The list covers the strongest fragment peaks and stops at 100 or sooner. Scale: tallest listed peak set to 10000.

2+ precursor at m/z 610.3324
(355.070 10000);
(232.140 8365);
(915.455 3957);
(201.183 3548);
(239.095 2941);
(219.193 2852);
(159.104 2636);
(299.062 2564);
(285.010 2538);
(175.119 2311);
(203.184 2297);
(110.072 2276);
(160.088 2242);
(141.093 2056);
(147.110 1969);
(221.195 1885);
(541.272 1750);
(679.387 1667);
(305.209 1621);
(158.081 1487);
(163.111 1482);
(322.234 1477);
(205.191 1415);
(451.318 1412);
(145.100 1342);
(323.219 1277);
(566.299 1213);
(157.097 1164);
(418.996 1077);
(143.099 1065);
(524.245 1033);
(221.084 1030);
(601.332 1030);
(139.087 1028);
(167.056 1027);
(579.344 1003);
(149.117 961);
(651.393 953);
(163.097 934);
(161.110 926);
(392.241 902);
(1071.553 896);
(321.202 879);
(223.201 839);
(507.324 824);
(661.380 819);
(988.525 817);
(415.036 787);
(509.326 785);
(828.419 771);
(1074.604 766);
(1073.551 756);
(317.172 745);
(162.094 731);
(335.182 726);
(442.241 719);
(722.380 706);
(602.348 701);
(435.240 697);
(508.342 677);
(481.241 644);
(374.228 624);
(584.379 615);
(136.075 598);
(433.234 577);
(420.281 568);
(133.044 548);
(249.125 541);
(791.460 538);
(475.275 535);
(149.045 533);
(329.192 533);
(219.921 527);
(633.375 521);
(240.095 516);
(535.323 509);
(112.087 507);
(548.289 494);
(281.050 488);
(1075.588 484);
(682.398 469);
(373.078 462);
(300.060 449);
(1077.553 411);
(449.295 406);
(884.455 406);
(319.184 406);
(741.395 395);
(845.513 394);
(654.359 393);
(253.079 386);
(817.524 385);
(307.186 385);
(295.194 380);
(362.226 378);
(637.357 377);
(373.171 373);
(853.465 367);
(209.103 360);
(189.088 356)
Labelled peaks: 112.087 immonium R-NH3, 175.119 y1+, 232.140 y2+, 392.241 b1+, 524.245 y5-NH3+, 541.272 y5+, 548.289 b3-H2O+, 566.299 b3+, 601.332 prec-H2O++, 651.393 a4+, 654.359 y6+, 661.380 b4-H2O+, 679.387 b4+, 741.395 y7+, 828.419 y8+, 988.525 b7+
Interpretation: [iTRAQ8plex]-SSSLPPDGR (0.99)
PTMs: an iTRAQ 8-plex tag on the N-terminus
Formula: C44[13C]7H86N15[15N]O18
Monoisotopic mass: 1218.6511 Da
Precursor mass error: -0.7 ppm
Explained intensity: 20%
Bonds covered: 6 of 8
Protein match: Putative acidic repeat-containing protein-like (C7M84_002002, A0A3R7MKN9)
Location: 53-61
Cleavage: one end was not made by the enzyme
Order not fixed by the main ion series: P5-D7

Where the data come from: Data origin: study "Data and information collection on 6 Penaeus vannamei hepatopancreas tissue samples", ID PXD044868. Organism: Penaeus vannamei. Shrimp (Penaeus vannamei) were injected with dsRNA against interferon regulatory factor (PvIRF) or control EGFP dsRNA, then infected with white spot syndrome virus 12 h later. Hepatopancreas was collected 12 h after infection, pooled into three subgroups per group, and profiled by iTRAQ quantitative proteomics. The sample: material: hepatopancreas; treatment: white spot syndrome virus infection; time: 12 h post infection. The proteins underwent trypsin digestion. Mass spectrometer used: Q Exactive HF.